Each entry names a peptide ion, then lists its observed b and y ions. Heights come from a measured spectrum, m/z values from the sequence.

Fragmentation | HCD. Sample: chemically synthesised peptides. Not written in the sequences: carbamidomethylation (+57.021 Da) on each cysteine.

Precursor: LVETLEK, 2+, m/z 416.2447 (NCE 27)
{147.113, 6} y1
{213.160, 21} b2
{276.155, 11} y2
{389.239, 7} y3
{490.287, 14} y4
{619.330, 100} y5
{718.398, 43} y6

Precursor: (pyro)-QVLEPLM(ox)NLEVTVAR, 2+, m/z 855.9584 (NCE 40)
{175.119, 53} y1
{246.156, 32} y2
{324.192, 34} b3
{345.224, 22} y3
{446.272, 54} y4
{453.234, 11} b4
{545.341, 63} y5
{629.845, 7} y11++
{674.383, 92} y6
{787.467, 50} y7
{901.510, 100} y8
{1048.546, 31} y9
{1161.630, 6} y10
{1258.682, 18} y11

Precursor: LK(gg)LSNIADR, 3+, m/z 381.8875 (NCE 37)
{175.119, 80} y1
{290.146, 30} y2
{356.229, 14} b2
{361.183, 100} y3
{469.313, 7} b3
{474.267, 13} y4
{556.345, 3} b4
{588.310, 3} y5
{670.388, 4} b5
{675.342, 4} y6
{788.426, 2} y7

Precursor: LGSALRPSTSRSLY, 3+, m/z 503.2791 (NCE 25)
{171.113, 12} b2
{182.081, 1} y1
{258.145, 2} b3
{533.786, 2} y9++
{590.328, 14} y10++
{625.846, 13} y11++
{663.878, 1} b13++
{669.362, 58} y12++
{697.873, 100} y13++
{910.463, 1} y8